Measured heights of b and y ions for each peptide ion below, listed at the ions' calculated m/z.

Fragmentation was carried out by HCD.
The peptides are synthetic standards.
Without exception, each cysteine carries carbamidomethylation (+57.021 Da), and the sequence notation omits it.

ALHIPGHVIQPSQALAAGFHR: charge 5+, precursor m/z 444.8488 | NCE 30
<peaks>
mass_to_charge:175.119 relInt:33.3 assignment:y1
mass_to_charge:185.128 relInt:34.3 assignment:b2
mass_to_charge:258.638 relInt:15.2 assignment:y4(2+)
mass_to_charge:294.156 relInt:39.3 assignment:y5(2+)
mass_to_charge:312.178 relInt:17.0 assignment:y2
mass_to_charge:322.187 relInt:54.3 assignment:b3
mass_to_charge:329.675 relInt:36.4 assignment:y6(2+)
mass_to_charge:363.706 relInt:82.1 assignment:b7(2+)
mass_to_charge:386.217 relInt:5.8 assignment:y7(2+)
mass_to_charge:413.240 relInt:67.4 assignment:b8(2+)
mass_to_charge:421.735 relInt:18.8 assignment:y8(2+)
mass_to_charge:435.271 relInt:27.3 assignment:b4
mass_to_charge:459.246 relInt:14.7 assignment:y3
mass_to_charge:469.782 relInt:42.9 assignment:b9(2+)
mass_to_charge:516.268 relInt:72.7 assignment:y4
mass_to_charge:533.811 relInt:71.7 assignment:b10(2+)
mass_to_charge:587.305 relInt:93.4 assignment:y5
mass_to_charge:658.342 relInt:100.0 assignment:y6
mass_to_charge:726.405 relInt:21.5 assignment:b7
mass_to_charge:771.426 relInt:25.6 assignment:y7
mass_to_charge:825.473 relInt:6.0 assignment:b8
mass_to_charge:842.463 relInt:5.8 assignment:y8
mass_to_charge:1066.616 relInt:5.1 assignment:b10
</peaks>

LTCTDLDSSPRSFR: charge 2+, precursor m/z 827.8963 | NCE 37
<peaks>
mass_to_charge:175.119 relInt:26.9 assignment:y1
mass_to_charge:215.139 relInt:11.6 assignment:b2
mass_to_charge:322.187 relInt:3.2 assignment:y2
mass_to_charge:409.219 relInt:13.3 assignment:y3
mass_to_charge:418.722 relInt:100.0 assignment:y7(2+)
mass_to_charge:476.236 relInt:6.0 assignment:y8(2+)
mass_to_charge:532.778 relInt:63.8 assignment:y9(2+)
mass_to_charge:590.291 relInt:2.7 assignment:y10(2+)
mass_to_charge:591.244 relInt:5.0 assignment:b5
mass_to_charge:640.815 relInt:5.3 assignment:y11(2+)
mass_to_charge:720.830 relInt:14.6 assignment:y12(2+)
mass_to_charge:749.405 relInt:4.1 assignment:y6
mass_to_charge:771.354 relInt:16.4 assignment:y13(2+)
mass_to_charge:836.437 relInt:21.3 assignment:y7
mass_to_charge:951.464 relInt:3.1 assignment:y8
mass_to_charge:1064.548 relInt:3.7 assignment:y9
mass_to_charge:1246.573 relInt:3.4 assignment:b11
mass_to_charge:1280.623 relInt:2.6 assignment:y11
</peaks>

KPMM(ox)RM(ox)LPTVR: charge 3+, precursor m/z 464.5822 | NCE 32
<peaks>
mass_to_charge:175.119 relInt:28.3 assignment:y1
mass_to_charge:226.155 relInt:4.8 assignment:b2
mass_to_charge:236.648 relInt:6.7 assignment:y4(2+)
mass_to_charge:274.187 relInt:2.6 assignment:y2
mass_to_charge:330.670 relInt:1.2 assignment:b5(2+)
mass_to_charge:357.195 relInt:0.9 assignment:b3
mass_to_charge:375.235 relInt:4.1 assignment:y3
mass_to_charge:404.187 relInt:0.9 assignment:b6(2+)
mass_to_charge:444.758 relInt:2.2 assignment:y7(2+)
mass_to_charge:460.729 relInt:1.7 assignment:b7(2+)
mass_to_charge:472.288 relInt:39.2 assignment:y4
mass_to_charge:509.256 relInt:1.3 assignment:b8(2+)
mass_to_charge:518.276 relInt:6.2 assignment:y8(2+)
mass_to_charge:583.796 relInt:20.4 assignment:y9(2+)
mass_to_charge:585.372 relInt:6.5 assignment:y5
mass_to_charge:609.314 relInt:0.8 assignment:b10(2+)
mass_to_charge:632.322 relInt:100.0 assignment:y10(2+)
mass_to_charge:660.332 relInt:0.8 assignment:b5
mass_to_charge:732.407 relInt:2.7 assignment:y6
</peaks>

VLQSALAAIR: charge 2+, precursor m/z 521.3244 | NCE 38
<peaks>
mass_to_charge:175.119 relInt:21.1 assignment:y1
mass_to_charge:213.160 relInt:18.2 assignment:b2
mass_to_charge:272.184 relInt:0.9 assignment:y5(2+)
mass_to_charge:288.203 relInt:5.6 assignment:y2
mass_to_charge:341.218 relInt:4.0 assignment:b3
mass_to_charge:359.240 relInt:17.5 assignment:y3
mass_to_charge:415.248 relInt:0.9 assignment:y8(2+)
mass_to_charge:428.250 relInt:0.5 assignment:b4
mass_to_charge:430.277 relInt:40.1 assignment:y4
mass_to_charge:543.361 relInt:31.4 assignment:y5
mass_to_charge:614.398 relInt:32.9 assignment:y6
mass_to_charge:683.409 relInt:3.7 assignment:b7
mass_to_charge:701.430 relInt:100.0 assignment:y7
mass_to_charge:829.489 relInt:75.5 assignment:y8
mass_to_charge:942.573 relInt:6.8 assignment:y9
</peaks>

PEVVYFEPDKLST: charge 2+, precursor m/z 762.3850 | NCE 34
<peaks>
mass_to_charge:120.066 relInt:5.2 assignment:y1
mass_to_charge:207.098 relInt:3.8 assignment:y2
mass_to_charge:227.103 relInt:100.0 assignment:b2
mass_to_charge:326.171 relInt:79.9 assignment:b3
mass_to_charge:425.239 relInt:20.2 assignment:b4
mass_to_charge:448.277 relInt:6.4 assignment:y4
mass_to_charge:563.304 relInt:5.6 assignment:y5
mass_to_charge:588.303 relInt:4.3 assignment:b5
mass_to_charge:660.356 relInt:71.0 assignment:y6
mass_to_charge:735.371 relInt:3.3 assignment:b6
mass_to_charge:789.399 relInt:2.8 assignment:y7
mass_to_charge:864.414 relInt:2.8 assignment:b7
mass_to_charge:936.467 relInt:5.6 assignment:y8
mass_to_charge:1099.531 relInt:6.0 assignment:y9
</peaks>

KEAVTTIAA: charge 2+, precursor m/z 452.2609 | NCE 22
<peaks>
mass_to_charge:161.092 relInt:55.1 assignment:y2
mass_to_charge:258.145 relInt:0.9 assignment:b2
mass_to_charge:274.176 relInt:3.1 assignment:y3
mass_to_charge:315.676 relInt:0.9 assignment:b6(2+)
mass_to_charge:329.182 relInt:0.9 assignment:b3
mass_to_charge:372.219 relInt:24.8 assignment:b7(2+)
mass_to_charge:375.224 relInt:1.3 assignment:y4
mass_to_charge:407.737 relInt:28.4 assignment:b8(2+)
mass_to_charge:428.250 relInt:6.9 assignment:b4
mass_to_charge:476.271 relInt:3.1 assignment:y5
mass_to_charge:529.298 relInt:3.3 assignment:b5
mass_to_charge:575.340 relInt:0.5 assignment:y6
mass_to_charge:630.346 relInt:39.2 assignment:b6
mass_to_charge:743.430 relInt:100.0 assignment:b7
mass_to_charge:814.467 relInt:23.2 assignment:b8
</peaks>

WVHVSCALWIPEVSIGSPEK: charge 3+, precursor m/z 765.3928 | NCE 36
<peaks>
mass_to_charge:147.113 relInt:36.7 assignment:y1
mass_to_charge:187.108 relInt:11.0 assignment:y3(2+)
mass_to_charge:276.155 relInt:8.5 assignment:y2
mass_to_charge:373.208 relInt:55.6 assignment:y3
mass_to_charge:420.695 relInt:7.9 assignment:b7(2+)
mass_to_charge:423.214 relInt:32.2 assignment:b3
mass_to_charge:460.240 relInt:12.3 assignment:y4
mass_to_charge:517.262 relInt:34.5 assignment:y5
mass_to_charge:521.774 relInt:17.4 assignment:y10(2+)
mass_to_charge:522.282 relInt:31.1 assignment:b4
mass_to_charge:609.314 relInt:8.2 assignment:b5
mass_to_charge:630.346 relInt:14.6 assignment:y6
mass_to_charge:717.378 relInt:30.6 assignment:y7
mass_to_charge:769.345 relInt:10.9 assignment:b6
mass_to_charge:816.446 relInt:38.5 assignment:y8
mass_to_charge:840.382 relInt:47.5 assignment:b7
mass_to_charge:945.489 relInt:17.2 assignment:y9
mass_to_charge:953.466 relInt:69.6 assignment:b8
mass_to_charge:1042.542 relInt:100.0 assignment:y10
mass_to_charge:1139.546 relInt:15.8 assignment:b9
</peaks>